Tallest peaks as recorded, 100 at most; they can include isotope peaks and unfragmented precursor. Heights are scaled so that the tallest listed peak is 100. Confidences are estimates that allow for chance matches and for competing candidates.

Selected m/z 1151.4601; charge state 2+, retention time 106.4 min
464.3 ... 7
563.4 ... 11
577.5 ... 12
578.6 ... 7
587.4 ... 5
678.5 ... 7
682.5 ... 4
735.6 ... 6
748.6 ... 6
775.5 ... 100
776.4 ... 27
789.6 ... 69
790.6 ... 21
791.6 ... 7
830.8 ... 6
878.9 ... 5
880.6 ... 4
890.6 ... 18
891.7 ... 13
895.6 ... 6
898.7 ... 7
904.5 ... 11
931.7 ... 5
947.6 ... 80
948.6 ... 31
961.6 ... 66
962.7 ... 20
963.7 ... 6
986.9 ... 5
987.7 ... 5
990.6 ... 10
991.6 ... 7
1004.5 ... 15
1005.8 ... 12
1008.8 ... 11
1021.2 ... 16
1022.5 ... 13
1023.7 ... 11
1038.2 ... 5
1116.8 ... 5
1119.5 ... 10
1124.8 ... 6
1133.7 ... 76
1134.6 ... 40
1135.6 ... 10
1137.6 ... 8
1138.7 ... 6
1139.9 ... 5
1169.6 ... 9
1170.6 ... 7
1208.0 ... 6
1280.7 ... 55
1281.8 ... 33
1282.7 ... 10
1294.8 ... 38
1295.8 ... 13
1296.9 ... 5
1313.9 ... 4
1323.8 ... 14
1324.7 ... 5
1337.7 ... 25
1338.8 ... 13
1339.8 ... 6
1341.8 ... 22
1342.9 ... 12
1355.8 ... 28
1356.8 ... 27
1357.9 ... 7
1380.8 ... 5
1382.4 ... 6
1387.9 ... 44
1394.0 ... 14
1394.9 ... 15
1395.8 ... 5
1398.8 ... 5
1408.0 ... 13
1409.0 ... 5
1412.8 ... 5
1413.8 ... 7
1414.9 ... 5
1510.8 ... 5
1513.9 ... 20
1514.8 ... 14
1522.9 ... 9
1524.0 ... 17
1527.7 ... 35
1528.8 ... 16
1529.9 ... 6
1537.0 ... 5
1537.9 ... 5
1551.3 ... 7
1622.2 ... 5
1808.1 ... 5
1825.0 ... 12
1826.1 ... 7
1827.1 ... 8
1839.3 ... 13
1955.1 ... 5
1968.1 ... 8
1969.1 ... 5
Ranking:
- TC(cam)SEC(pam)QELFWGDPDVEC(cam)R	fair
Precursor neutral mass: 2300.906 Da
Fragment annotation: y6 at 775.5 | y8 at 947.6 | y9 at 1133.7 | y10 at 1280.7 | y9 iso1 at 1134.6 | b12 at 1527.7 | y10 iso1 at 1281.8 | y8 iso1 at 948.6 | b10 at 1355.8 | b10 iso1 at 1356.8 | y6 iso1 at 776.4 | b10-H2O at 1337.7 | y7 at 890.6 | b12 iso1 at 1528.8 | y16^2+ at 1021.2 | b8-H2O at 1004.5 | y11 at 1394.0 | b10-H2O iso1 at 1338.8 | b8 at 1022.5 | y7 iso1 at 891.7 | y14 at 1825.0 | y4 at 563.4 | b8 iso1 at 1023.7 | b9 at 1169.6 | y12 at 1522.9 | b16 at 1968.1 | y3 at 464.3 | y5 at 678.5 | b9 iso1 at 1170.6 | y14 iso1 at 1826.1 | y14-NH3 at 1808.1 | b16 iso1 at 1969.1 | b11 at 1412.8 | b12-NH3 at 1510.8

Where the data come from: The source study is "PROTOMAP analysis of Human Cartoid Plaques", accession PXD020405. Sample species: Homo sapiens. The protease used was trypsin. Fragmentation mode: CID. MS2 resolution: low (0.5 m/z tolerance).